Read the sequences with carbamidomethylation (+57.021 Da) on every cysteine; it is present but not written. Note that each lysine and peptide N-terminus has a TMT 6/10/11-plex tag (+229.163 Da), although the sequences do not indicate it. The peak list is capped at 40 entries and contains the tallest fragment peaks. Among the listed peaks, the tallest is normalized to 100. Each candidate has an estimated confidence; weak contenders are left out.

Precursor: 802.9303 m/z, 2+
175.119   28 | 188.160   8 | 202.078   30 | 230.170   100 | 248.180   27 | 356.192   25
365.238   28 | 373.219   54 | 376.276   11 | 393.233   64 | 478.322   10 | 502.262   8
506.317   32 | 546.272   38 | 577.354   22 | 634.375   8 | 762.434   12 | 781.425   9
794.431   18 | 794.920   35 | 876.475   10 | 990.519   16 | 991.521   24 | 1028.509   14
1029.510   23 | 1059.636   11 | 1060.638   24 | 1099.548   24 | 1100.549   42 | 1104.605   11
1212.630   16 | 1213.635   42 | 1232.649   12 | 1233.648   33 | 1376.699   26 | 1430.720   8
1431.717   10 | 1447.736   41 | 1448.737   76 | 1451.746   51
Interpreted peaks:
y_1: 175.119
y_3: 373.219
y_4: 502.262
y_9: 1028.509
y_10: 1099.548
y_11: 1212.630
b_1: 393.233
b_2: 506.317
b_3: 577.354
b_4: 634.375
b_5: 762.434
b_6: 876.475
b_7: 990.519
b_9: 1232.649
y_3-17: 356.192
a_1: 365.238
a_2: 478.322
cleaved tag: 230.170
Candidates, best first: {"YIAGQNNIEPTR": "99%"}
Mods: only the fixed ones | Chemical formula: C67[13C]4H114N19[15N]O22 | Monoisotopic mass: 1603.8521 Da | Error: -3.8 ppm | Matched intensity: 45% | Bond coverage: 10 of 11 | Source protein: TonB-dependent receptor (EU348_11260, A0A411DN59) | Location: 413-424 | Order not shown by the fragments: P10-T11

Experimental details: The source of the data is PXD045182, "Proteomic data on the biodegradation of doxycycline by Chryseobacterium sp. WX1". The material is from Chryseobacterium sp. P567. The sample: strain: WX1; material: cells; time: 24 h; medium: doxycycline degradation medium. The digest was prepared with trypsin. Acquired on Orbitrap Exploris 480 with HCD.